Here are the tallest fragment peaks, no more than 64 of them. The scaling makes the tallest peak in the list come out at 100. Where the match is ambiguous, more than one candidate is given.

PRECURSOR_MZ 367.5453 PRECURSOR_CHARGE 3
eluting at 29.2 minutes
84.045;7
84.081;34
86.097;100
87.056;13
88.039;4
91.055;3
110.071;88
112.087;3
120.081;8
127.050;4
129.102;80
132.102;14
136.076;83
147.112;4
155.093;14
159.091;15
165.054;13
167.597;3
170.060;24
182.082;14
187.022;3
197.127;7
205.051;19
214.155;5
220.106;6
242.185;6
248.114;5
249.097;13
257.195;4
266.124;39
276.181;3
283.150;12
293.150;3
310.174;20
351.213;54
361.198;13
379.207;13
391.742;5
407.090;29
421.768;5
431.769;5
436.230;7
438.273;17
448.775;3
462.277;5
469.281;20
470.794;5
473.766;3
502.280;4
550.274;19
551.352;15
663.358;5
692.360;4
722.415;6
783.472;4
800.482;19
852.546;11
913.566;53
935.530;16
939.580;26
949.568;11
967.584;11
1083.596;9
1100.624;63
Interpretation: HQIGNLKKY (0.99)
Formula: C50H81N15O13
Mass error: +0.2 ppm
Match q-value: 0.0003
Neutral mass: 1099.614 Da
What each peak is: 84.05: imm. Q-NH3 | 84.08: imm. K-NH3 | 86.10: imm. L/I | 87.06: imm. N | 110.07: imm. H | 136.08: imm. Y | 182.08: y1 | 242.19: int. LK | 248.11: b2-H2O | 249.10: b2-NH3 | 257.20: int. KK | 266.12: b2 | 276.18: y4++ | 293.15: y2-NH3 | 310.17: y2 | 351.21: a3 | 361.20: b3-H2O | 379.21: b3 | 436.23: b4 | 438.27: y3 | 473.77: y8-NH3++ | 550.27: b5 | 551.35: y4 | 663.36: b6 | 722.42: y6 | 1100.62: precursor

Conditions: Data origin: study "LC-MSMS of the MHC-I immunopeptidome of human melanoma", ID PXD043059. Taxon: Homo sapiens. Conditions of this sample: extract: MHC class I immunoprecipitated peptides. No enzymatic digestion preceded the measurement of these peptides. Measured on orbitrap.